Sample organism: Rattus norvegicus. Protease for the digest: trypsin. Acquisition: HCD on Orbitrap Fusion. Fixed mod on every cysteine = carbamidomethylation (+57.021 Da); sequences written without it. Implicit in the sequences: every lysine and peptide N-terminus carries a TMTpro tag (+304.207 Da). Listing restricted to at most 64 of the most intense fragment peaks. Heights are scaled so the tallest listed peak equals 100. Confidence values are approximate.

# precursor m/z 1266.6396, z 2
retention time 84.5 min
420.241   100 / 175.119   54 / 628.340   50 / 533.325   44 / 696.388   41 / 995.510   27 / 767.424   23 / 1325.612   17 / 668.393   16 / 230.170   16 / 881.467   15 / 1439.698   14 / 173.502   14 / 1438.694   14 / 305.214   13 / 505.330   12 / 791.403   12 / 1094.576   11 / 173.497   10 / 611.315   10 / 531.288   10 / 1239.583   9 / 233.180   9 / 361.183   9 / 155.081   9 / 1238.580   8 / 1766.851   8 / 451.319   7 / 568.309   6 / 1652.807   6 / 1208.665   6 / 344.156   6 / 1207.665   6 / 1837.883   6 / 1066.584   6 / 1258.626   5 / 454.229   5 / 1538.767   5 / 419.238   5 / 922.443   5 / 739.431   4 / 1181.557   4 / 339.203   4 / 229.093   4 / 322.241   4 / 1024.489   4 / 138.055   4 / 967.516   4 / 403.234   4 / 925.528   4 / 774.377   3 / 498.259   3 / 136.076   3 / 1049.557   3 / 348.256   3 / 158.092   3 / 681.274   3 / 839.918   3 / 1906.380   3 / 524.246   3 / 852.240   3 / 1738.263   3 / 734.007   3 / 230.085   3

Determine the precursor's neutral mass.
Neutral mass: 2531.265 Da; formula: (m/z − 1.00728) × 2.

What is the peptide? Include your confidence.
DLYANNVLSGGTTMYPGIADR
Estimated confidence: very high

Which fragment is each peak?
b1 = 420.241, y1 = 175.119, y6 = 628.340, b2 = 533.325, b3 = 696.388, b6 = 995.510, b4 = 767.424, y13 = 1325.612, a3 = 668.393, b5 = 881.467, y14 isotope = 1439.698, y14 = 1438.694, cleaved tag = 305.214, a2 = 505.330, y7 = 791.403, b7 = 1094.576, y6-NH3 = 611.315, y5 = 531.288, y12 isotope = 1239.583, y3 = 361.183, PG internal = 155.081, y12 = 1238.580, b8 isotope = 1208.665, y3-NH3 = 344.156, b8 = 1207.665, a7 = 1066.584, PGIAD internal = 454.229, y8 = 922.443, a4 = 739.431, y11 = 1181.557, PGIA internal = 339.203, NN internal = 229.093, a6 = 967.516, y7-NH3 = 774.377, immonium Y = 136.076, y1-NH3 = 158.092

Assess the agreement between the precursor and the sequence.
The m/z should be 1266.6398 in theory, so the error is -0.2 ppm.